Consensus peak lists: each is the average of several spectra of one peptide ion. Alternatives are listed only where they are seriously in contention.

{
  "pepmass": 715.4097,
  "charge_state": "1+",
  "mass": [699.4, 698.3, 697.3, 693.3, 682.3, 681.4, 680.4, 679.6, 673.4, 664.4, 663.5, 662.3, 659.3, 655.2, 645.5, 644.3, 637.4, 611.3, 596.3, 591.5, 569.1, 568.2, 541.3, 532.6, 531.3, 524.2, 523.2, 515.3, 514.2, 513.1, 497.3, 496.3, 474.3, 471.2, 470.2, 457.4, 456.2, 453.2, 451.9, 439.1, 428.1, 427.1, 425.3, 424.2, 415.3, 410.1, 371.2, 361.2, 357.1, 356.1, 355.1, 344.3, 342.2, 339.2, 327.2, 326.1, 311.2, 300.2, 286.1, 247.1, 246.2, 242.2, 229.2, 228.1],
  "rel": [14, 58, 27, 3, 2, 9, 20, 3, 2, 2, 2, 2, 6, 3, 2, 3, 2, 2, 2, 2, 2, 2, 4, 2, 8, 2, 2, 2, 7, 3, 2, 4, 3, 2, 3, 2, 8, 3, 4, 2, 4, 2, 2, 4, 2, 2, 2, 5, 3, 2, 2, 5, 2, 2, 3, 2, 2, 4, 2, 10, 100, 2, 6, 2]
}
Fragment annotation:
y2	246.2
y4-H2O	456.2
y4-H2O isotope	457.4
precursor-H2O	697.3
precursor-NH3	698.3
Assignment: ALGIDAR
How sure: confident
Modifications: none
Calculated monoisotopic mass: 714.4024 Da
Intensity explained: 49%
Bond coverage: 1 of 6
Organism: Escherichia coli
Order not fixed by the main ion series: A1-D5, A6-R7

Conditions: Source organism: Escherichia coli. Note that fragmentation was by CID. Expect fragment mass errors of up to 0.5 m/z.